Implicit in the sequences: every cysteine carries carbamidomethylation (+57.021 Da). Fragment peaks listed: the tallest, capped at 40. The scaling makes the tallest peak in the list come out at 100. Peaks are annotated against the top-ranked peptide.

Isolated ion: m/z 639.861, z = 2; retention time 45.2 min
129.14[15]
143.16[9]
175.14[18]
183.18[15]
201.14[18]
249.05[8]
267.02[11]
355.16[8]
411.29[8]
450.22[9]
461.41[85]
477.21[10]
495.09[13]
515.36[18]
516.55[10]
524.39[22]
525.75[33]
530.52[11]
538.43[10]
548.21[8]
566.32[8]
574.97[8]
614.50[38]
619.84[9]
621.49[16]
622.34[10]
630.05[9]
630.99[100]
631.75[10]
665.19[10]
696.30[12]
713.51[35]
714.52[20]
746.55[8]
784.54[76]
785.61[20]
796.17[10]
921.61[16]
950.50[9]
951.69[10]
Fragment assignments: 175.14 [y_1] | 515.36 [y_4] | 614.50 [y_5] | 713.51 [y_6] | 784.54 [y_7] | 921.61 [y_8] | 461.41 [y_8^2+] | 525.75 [y_9^2+] | 566.32 [b_5] | 477.21 [b_4-H2O] | 548.21 [b_5-H2O] | 201.14 [a_2] | 630.99 [precursor-H2O^2+] | 714.52 [y_6 isotope] | 785.61 [y_7 isotope]
Peptide candidates: {"EVEHAVVNILR": 0.99}
Mods: none
Formula: C56H95N17O17
Intensity explained: 65%
Bonds covered: 7 of 10
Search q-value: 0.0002
Stretches of unproven order: E1-V2, N8-L10

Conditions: Sample origin: Methylorubrum extorquens PA1. Experimental condition: strain: PA1; material: bacterial cells. Digestion was done with trypsin. Acquired on Orbitrap Fusion with HCD. Fragment tolerance: 0.5 m/z.